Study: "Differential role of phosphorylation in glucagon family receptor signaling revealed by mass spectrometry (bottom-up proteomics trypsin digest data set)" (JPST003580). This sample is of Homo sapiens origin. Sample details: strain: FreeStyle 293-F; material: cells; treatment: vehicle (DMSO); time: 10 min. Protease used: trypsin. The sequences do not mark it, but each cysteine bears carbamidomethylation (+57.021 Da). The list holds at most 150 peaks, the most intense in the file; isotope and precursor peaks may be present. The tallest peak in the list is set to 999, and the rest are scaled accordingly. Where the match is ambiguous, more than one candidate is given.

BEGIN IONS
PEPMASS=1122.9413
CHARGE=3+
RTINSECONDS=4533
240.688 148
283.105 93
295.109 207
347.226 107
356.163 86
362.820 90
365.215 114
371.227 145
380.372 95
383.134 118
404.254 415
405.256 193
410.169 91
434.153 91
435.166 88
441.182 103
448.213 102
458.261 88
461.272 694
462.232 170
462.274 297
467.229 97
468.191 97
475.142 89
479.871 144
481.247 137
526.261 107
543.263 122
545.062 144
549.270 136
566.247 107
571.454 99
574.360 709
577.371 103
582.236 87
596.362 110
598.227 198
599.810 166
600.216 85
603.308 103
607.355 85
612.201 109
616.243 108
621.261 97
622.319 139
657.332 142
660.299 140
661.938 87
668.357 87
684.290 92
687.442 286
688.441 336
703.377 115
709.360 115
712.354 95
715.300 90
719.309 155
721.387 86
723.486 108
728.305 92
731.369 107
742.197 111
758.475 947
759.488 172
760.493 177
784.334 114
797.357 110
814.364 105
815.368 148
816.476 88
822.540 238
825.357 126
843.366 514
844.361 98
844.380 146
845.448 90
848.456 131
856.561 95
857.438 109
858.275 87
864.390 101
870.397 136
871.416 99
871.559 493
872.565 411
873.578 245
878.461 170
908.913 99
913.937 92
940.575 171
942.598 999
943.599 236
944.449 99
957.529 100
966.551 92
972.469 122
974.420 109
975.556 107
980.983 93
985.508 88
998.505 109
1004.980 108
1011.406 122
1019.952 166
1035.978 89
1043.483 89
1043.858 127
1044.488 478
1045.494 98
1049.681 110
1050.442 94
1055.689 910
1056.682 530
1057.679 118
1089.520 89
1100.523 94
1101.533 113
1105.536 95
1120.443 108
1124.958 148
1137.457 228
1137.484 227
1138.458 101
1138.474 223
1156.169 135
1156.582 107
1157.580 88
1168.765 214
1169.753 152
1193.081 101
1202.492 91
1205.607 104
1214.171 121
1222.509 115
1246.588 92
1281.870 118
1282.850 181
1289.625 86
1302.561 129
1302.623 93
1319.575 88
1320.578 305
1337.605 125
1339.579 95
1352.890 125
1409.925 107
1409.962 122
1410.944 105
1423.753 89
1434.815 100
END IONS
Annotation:
m/z 347.226: y3
m/z 404.254: y4
m/z 461.272: y5
m/z 574.360: y6
m/z 687.442: y7
m/z 758.475: y8
m/z 871.559: y9
m/z 942.598: y10
m/z 1055.689: y11
m/z 1168.765: y12
m/z 1281.870: y13
m/z 1352.890: y14
m/z 1409.925: y15
m/z 295.109: b2
m/z 616.243: b5
m/z 843.366: b7
m/z 974.420: b8
m/z 1137.484: b9
m/z 1337.605: b11
m/z 371.227: y8-NH3++
m/z 598.227: b5-H2O
m/z 825.357: b7-H2O
m/z 1120.443: b9-NH3
m/z 1319.575: b11-H2O
m/z 1320.578: b11-NH3
m/z 405.256: y4 iso1
m/z 462.274: y5 iso1
m/z 872.565: y9 iso1
m/z 943.599: y10 iso1
Proposed sequence: MYSSFQVMYTVGYSLSLGALLLALAILGGLSK 99%
Calculated mass: 3365.8019 Da
Precursor error: +0.1 ppm
Matched intensity: 39%
Backbone bonds with an ion: 19 of 31
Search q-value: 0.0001
Protein: Glucagon receptor (GCGR, P47871)
Protein positions: 137-168
Residues whose order the peaks leave open: M1-Y2, S3-F5, Q6-V7, T10-V11, G12-L17, L30-K32